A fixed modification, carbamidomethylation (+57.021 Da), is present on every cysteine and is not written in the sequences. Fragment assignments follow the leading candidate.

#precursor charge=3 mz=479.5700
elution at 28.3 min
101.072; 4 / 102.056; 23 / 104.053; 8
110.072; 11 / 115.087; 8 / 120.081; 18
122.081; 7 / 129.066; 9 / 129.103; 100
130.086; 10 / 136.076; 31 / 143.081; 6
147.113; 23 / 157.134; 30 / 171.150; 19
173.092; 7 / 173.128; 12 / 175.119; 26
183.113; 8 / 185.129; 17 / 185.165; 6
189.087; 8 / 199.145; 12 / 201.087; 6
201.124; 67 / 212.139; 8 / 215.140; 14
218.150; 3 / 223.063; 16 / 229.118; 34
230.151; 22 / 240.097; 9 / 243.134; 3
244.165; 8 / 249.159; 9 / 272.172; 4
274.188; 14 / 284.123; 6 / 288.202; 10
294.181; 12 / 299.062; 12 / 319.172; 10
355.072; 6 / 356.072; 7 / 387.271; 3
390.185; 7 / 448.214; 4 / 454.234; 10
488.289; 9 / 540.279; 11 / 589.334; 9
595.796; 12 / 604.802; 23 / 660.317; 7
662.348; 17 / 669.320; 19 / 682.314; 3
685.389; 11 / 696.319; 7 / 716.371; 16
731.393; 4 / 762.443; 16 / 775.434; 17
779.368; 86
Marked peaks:
- 175.119: y1 +R
- 319.172: y3 +SG
- 448.214: y4 +E
- 682.314: y6 +SF
- 779.368: y7 +P
- 390.185: y7^2
- 454.234: y8^2 +K
- 540.279: y10^2 +AT
- 604.802: y11^2 +Q(deam)
- 669.320: y12^2 +E
- 229.118: b2 +VE
- 595.796: y11-18^2
- 660.317: y12-18^2
- 201.124: a2
- 102.056: imm(E)
- 120.081: imm(F)
Candidates: {"VEQ(deam)ATKPSFESGR": 0.99}
Molecular formula: C61H97N17O23
Theoretical neutral mass: 1435.6943 Da
Organism: Homo sapiens
Observed mass: 1435.688 Da

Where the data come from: The sample was sourced from Homo sapiens. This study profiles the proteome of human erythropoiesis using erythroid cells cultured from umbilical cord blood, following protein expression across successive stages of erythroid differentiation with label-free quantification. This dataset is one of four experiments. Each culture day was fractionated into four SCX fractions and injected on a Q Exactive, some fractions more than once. Sample conditions: material: erythroid cells differentiated from umbilical cord blood; fraction: SCX fraction 3; method: label-free, Q Exactive. Proteolytic enzyme: trypsin. Spectra were acquired by HCD fragmentation.